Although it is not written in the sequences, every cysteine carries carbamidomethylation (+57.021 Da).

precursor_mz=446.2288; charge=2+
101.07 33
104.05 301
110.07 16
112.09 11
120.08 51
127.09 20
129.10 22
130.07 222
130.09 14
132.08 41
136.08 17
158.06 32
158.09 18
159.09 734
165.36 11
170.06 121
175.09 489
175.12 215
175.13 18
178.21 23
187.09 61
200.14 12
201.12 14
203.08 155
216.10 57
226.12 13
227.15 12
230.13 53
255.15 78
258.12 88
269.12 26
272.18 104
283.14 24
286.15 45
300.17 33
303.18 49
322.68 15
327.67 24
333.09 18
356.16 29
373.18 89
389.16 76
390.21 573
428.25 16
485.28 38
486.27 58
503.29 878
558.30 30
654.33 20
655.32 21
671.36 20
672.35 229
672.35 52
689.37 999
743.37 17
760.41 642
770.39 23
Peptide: MAWLSQR
Posterior probability: 0.99
Monoisotopic mass: 890.4433 Da | Error: -0.2 ppm | Matched intensity: 84% | Neutral mass: 890.443 Da
Identified fragments:
  101.07 immonium Q
  104.05 immonium M
  112.09 immonium R-NH3
  158.09 y1-NH3
  159.09 immonium W
  175.09 a2
  175.12 y1
  201.12 int. LS
  203.08 b2
  216.10 int. SQ
  230.13 int. AW-CO
  258.12 int. AW
  272.18 int. WL-CO
  286.15 y2-NH3
  300.17 int. WL
  303.18 y2
  373.18 y3-NH3
  389.16 b3
  390.21 y3
  485.28 y4-H2O
  486.27 y4-NH3
  503.29 y4
  671.36 y5-H2O
  672.35 y5-NH3
  689.37 y5
  760.41 y6

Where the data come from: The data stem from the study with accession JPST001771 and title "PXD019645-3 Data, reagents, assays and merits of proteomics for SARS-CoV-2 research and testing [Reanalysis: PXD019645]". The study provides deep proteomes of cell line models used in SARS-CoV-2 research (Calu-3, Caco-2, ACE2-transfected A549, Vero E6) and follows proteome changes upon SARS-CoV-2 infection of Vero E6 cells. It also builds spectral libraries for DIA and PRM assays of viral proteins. Sample conditions: material: cells. The digesting enzyme was trypsin. Note that the instrument was Orbitrap Fusion Lumos.